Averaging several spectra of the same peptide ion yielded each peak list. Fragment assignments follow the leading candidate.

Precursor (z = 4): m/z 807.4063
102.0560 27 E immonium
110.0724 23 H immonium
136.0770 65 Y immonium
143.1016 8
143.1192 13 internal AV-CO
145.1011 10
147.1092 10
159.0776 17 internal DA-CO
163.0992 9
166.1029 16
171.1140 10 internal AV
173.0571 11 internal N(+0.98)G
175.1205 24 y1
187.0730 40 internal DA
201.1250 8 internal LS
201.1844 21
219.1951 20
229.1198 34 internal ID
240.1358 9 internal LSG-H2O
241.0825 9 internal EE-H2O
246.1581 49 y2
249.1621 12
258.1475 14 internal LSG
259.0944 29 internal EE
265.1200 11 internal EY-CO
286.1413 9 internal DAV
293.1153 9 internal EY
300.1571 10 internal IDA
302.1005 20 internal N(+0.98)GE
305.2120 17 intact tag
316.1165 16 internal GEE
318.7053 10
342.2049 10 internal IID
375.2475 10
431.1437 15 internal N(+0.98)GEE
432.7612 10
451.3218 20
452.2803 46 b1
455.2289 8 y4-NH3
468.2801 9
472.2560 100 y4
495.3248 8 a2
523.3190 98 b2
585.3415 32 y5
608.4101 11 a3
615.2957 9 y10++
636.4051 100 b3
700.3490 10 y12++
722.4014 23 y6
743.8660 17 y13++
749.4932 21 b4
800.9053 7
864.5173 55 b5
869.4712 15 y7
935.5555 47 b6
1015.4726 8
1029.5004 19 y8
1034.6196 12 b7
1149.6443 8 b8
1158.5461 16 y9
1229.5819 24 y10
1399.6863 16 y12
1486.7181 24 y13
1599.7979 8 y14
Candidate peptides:
* (+304.21)-FAIIDAVN(+0.98)GEEYLSGLAEC(+57.02)FHLPEAR	near certain, 99%
Molecular formula: C138[13C]7H220N35[15N]O45S; Bonds covered: 20 of 25; Order taken from the database: G9-Y12, G15-L16, P23-E24

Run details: The biological source of the sample is Escherichia coli. MS/MS fragmentation: HCD.